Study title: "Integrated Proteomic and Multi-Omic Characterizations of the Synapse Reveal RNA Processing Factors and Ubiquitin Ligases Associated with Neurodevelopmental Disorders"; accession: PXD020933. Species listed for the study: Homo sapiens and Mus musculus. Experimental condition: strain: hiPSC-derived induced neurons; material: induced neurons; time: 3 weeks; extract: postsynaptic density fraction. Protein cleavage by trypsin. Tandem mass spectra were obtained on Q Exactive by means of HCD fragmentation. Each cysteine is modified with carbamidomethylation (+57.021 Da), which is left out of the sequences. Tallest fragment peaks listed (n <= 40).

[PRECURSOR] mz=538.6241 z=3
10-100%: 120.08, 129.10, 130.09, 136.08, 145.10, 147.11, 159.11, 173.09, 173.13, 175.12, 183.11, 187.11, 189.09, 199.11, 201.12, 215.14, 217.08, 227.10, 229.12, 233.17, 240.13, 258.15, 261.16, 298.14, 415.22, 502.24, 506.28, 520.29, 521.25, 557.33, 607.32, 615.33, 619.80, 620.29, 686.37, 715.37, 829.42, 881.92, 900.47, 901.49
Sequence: NKVCLVDVEPEALK 99%
Elemental formula: C70H120N18O23S; Explained intensity: 32%; Protein: MAGUK p55 subfamily member 3 (MPP3, Q13368); Location: 476-489; Organism: Homo sapiens; Precursor neutral mass: 1612.850 Da; Order taken from the database: N1-C4, P10-L13
Assigned peaks:
ion	m/z
y(1)-H2O	129.10
y(1)-NH3	130.09
y(1)	147.11
internal PEA	298.14
b(7)^2	415.22
b(4)	502.24
y(5)	557.33
b(5)	615.33
y(6)	686.37
b(7)	829.42
y(8)	900.47